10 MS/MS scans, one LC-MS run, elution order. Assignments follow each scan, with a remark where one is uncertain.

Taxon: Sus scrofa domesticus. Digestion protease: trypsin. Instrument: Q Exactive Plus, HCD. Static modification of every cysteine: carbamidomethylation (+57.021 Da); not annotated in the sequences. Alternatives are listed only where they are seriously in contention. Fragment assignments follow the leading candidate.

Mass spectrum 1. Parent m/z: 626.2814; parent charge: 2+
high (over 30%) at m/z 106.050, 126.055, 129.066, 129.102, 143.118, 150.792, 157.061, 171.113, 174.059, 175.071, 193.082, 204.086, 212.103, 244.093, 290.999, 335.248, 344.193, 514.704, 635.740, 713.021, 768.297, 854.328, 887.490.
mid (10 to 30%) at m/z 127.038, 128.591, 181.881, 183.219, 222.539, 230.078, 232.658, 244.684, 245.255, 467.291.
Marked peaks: no ion series assigned
Top hit: unassigned

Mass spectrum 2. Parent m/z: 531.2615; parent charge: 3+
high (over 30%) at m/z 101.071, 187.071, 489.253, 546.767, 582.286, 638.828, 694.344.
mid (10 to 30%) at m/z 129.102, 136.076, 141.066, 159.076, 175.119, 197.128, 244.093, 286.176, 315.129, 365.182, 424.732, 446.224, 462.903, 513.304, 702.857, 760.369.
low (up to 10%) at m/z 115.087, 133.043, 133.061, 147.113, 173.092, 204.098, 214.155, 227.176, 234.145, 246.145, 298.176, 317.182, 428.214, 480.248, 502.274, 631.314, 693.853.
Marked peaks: no ion series assigned
Top hit: unassigned

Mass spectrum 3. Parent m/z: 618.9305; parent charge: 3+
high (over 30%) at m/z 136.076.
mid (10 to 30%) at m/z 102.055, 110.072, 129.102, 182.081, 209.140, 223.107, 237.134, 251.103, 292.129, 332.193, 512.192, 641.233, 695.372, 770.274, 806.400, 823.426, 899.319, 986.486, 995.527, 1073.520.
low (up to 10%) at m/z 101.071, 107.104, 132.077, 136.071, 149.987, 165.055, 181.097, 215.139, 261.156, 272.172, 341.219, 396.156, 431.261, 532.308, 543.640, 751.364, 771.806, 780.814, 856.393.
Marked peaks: no ion series assigned
Top hit: no confident match

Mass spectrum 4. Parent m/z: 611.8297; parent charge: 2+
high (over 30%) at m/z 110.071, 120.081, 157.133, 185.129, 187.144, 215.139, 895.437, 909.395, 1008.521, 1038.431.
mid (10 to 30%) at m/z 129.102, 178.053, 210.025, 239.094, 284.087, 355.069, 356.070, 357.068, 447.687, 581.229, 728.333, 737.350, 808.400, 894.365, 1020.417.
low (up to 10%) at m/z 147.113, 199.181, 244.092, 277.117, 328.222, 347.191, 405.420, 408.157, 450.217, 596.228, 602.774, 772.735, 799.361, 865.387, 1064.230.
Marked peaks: 147.113 is y1 +K; 808.400 is y8; 895.437 is y9 +S; 1008.521 is y10 +I; 215.139 is b2 +TL; 328.222 is b3 +I; 129.102 is y1-H2O; 187.144 is a2
Top hit: TLISASSDTTVK
Chance of being right: 80%

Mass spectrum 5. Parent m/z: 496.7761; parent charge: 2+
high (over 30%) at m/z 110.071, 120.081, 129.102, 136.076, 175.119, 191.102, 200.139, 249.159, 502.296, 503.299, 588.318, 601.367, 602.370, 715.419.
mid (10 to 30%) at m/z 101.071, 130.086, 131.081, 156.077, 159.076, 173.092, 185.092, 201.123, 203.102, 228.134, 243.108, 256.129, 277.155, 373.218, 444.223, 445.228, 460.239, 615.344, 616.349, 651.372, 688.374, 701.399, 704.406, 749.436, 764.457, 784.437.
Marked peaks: no ion series assigned
Top hit: unknown

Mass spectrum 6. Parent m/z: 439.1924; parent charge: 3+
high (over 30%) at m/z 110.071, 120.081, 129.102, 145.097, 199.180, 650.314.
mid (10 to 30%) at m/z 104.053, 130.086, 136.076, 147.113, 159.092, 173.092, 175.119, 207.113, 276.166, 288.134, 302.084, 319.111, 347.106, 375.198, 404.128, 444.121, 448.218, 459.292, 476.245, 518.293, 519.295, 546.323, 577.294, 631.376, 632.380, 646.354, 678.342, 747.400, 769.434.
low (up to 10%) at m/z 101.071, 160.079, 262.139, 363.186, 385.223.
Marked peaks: no ion series assigned
Top hit: none found

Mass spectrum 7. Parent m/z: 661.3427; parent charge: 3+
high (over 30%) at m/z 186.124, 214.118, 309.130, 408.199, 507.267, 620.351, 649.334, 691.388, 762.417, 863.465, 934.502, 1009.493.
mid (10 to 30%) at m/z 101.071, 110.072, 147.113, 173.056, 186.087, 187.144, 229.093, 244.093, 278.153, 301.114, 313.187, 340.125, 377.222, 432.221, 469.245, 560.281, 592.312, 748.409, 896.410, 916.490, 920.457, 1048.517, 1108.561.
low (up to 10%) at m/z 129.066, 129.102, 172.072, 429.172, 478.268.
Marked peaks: no ion series assigned
Top hit: unassigned

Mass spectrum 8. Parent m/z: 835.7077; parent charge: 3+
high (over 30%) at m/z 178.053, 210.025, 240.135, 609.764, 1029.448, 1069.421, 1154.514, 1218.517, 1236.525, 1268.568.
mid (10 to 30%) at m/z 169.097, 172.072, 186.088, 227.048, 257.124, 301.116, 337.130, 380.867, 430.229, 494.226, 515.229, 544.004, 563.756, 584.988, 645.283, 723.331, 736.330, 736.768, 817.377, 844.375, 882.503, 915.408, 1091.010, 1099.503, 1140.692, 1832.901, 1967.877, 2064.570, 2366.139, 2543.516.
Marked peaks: no ion series assigned
Top hit: not identified

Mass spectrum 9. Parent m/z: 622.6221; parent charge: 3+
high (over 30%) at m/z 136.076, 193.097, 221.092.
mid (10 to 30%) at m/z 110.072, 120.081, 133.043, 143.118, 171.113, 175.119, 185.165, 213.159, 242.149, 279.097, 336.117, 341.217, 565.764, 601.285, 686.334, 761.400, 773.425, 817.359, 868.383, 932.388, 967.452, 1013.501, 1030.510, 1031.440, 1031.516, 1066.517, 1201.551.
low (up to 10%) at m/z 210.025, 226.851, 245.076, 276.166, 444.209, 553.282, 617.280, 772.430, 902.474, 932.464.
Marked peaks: no ion series assigned
Top hit: no reliable match

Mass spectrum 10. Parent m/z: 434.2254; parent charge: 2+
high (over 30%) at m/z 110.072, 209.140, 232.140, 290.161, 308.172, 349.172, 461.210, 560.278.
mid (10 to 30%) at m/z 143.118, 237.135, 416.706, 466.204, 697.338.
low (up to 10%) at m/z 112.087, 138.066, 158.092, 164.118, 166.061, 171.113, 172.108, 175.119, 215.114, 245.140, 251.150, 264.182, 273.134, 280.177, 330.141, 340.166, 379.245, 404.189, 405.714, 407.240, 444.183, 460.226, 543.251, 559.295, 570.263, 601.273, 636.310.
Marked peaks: no ion series assigned
Top hit: no reliable match